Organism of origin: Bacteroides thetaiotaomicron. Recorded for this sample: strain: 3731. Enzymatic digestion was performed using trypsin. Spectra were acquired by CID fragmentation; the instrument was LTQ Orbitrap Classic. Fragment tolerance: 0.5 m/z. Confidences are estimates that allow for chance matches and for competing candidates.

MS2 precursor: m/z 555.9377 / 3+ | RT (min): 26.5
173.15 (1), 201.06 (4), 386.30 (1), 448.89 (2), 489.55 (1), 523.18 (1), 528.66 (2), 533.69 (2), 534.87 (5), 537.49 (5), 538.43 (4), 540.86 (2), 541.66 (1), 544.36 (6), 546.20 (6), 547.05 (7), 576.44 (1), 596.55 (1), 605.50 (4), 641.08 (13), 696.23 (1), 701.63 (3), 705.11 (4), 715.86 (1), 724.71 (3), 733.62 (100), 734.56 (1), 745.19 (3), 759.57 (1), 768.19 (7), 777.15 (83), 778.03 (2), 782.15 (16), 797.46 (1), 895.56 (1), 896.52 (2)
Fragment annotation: b2 = 201.06 | y9²⁺ = 540.86 | y10²⁺ = 605.50 | y11²⁺ = 641.08 | y12²⁺ = 705.11 | y13²⁺ = 733.62 | y14²⁺ = 777.15
First choice: ISGQAEEM[+15.9949]LDTAKEK
Probability correct: 99%
Formula: C68H116N18O28S | Monoisotopic mass: 1664.7927 Da | Error: -0.9 ppm | Bond coverage: 6 of 14 | Measured neutral mass: 1664.791 Da | Stretches of unproven order: E7-K15